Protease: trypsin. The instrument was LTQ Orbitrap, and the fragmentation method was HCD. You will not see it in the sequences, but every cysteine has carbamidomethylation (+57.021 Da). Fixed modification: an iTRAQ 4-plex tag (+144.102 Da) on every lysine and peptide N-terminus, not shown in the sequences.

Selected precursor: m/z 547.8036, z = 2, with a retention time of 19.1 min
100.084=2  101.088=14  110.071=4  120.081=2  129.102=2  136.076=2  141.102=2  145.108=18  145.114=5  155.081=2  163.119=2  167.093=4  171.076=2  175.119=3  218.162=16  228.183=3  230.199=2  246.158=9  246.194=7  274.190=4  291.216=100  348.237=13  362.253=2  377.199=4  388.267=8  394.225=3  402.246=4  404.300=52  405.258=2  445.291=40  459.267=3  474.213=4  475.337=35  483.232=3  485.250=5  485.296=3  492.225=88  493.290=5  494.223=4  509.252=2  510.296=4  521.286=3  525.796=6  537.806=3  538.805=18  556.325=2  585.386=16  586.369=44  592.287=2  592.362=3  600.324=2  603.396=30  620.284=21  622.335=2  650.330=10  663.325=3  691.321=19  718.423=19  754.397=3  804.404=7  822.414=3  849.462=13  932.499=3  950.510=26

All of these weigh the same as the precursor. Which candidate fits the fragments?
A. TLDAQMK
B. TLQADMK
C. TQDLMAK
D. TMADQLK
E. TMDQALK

Best fit: E
A count of matched b and y ions gives 4 for A, 4 for B, 6 for C, 8 for D and 12 for E.

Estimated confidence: very likely
Interpreted peaks: 145.11 (tag ion), 218.16 (a1), 246.16 (b1), 274.19 (y1-NH3), 291.22 (y1), 377.20 (b2), 404.30 (y2), 474.21 (b3-H2O), 475.34 (y3), 492.23 (b3), 538.81 (precursor-H2O++), 585.39 (y4-H2O), 586.37 (y4-NH3), 592.29 (a4), 603.40 (y4), 620.28 (b4), 663.33 (a5), 691.32 (b5), 718.42 (y5), 804.40 (b6), 849.46 (y6)